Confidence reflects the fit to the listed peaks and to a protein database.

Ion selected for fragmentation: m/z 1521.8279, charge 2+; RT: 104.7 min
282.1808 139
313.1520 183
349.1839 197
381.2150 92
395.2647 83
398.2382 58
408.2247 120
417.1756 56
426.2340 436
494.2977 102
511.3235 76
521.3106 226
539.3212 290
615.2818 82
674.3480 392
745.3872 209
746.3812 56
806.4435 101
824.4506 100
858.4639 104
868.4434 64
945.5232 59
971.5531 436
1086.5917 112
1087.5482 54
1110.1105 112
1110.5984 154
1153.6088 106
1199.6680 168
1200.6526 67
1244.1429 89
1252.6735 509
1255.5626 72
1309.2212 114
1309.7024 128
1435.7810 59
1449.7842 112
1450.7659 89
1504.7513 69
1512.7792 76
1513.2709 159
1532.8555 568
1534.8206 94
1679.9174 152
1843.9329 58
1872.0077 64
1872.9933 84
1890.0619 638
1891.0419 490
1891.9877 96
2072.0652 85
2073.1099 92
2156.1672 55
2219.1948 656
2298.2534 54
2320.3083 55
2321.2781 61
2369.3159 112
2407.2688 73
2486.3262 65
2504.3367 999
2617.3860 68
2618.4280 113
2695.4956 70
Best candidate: GSPALLPSTPTMPLFPHVLDLLAPLDSSR 0.99
Modified residues: none
Formula: C139H224N34O40S
Intensity explained: 77%
Bond coverage: 17 of 28
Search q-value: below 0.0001
Protein: Zinc finger CCCH domain-containing protein 7B (ZC3H7B, Q9UGR2)
Precursor neutral mass: 3041.641 Da
Residues the ladder does not order: G1-S2, P3-A4, S8-T9, P10-M12, P13-L14, H17-V18, P24-D26, S27-R29
Peak assignments: 349.1839 -> y3, 674.3480 -> y6, 745.3872 -> y7, 858.4639 -> y8, 971.5531 -> y9, 1086.5917 -> y10, 1199.6680 -> y11, 1435.7810 -> y13, 1532.8555 -> y14, 1679.9174 -> y15, 1890.0619 -> y17, 945.5232 -> y17++, 2219.1948 -> y20, 1110.1105 -> y20++, 2407.2688 -> y22, 2504.3367 -> y23, 1252.6735 -> y23++, 2617.3860 -> y24, 1309.2212 -> y24++, 1449.7842 -> y27++, 313.1520 -> b4, 426.2340 -> b5, 539.3212 -> b6, 824.4506 -> b9, 1153.6088 -> b12, 2072.0652 -> b20, 2298.2534 -> b22, 2369.3159 -> b23, 1872.0077 -> y17-H2O, 1872.9933 -> y17-NH3, 2486.3262 -> y23-H2O, 1244.1429 -> y23-NH3++, 408.2247 -> b5-H2O, 521.3106 -> b6-H2O, 806.4435 -> b9-H2O, 398.2382 -> a5, 511.3235 -> a6, 282.1808 -> int PAL, 395.2647 -> int PALL, 615.2818 -> int PSTPTM

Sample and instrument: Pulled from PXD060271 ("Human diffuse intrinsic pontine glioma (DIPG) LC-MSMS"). Origin (species): Homo sapiens. Cleavage enzyme: trypsin. Mass spectrometer: Q Exactive HF. Fragmentation method: HCD.